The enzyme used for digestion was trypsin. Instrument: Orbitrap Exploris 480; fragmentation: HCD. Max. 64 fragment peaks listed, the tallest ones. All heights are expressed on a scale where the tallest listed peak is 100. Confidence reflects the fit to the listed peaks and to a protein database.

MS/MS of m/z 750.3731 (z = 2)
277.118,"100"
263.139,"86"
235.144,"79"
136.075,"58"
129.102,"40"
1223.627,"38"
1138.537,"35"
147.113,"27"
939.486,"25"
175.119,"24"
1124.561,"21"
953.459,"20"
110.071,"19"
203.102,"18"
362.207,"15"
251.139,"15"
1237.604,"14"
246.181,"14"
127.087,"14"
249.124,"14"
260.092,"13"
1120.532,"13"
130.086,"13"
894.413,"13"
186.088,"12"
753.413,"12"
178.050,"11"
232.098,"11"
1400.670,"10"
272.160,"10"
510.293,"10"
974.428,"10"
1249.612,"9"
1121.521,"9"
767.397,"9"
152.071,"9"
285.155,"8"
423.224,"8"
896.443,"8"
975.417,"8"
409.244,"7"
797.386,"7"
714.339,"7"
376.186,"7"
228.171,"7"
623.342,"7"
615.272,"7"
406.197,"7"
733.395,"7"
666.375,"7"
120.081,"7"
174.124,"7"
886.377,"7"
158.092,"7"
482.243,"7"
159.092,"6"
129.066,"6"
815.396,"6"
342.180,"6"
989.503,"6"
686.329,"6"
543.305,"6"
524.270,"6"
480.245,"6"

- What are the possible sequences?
  VYVGQGESGVS(fo)YVK
Assignment confidence: 0.90

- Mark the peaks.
  y1-H2O 129.102
y1-NH3 130.086
Imm-Y 136.075
y1 147.113
internal GQ-CO 158.092
internal GQ 186.088
y2-H2O 228.171
a2 235.144
y2 246.181
b2 263.139
internal VGQ 285.155
internal VGQG 342.180
b3 362.207
y3 409.244
y4 524.270
y5 623.342
y7 767.397
y8 896.443
y9 953.459
y11-H2O 1120.532
y11-NH3 1121.521
y11 1138.537
y12 1237.604
y13 1400.670

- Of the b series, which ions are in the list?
  b2 and b3.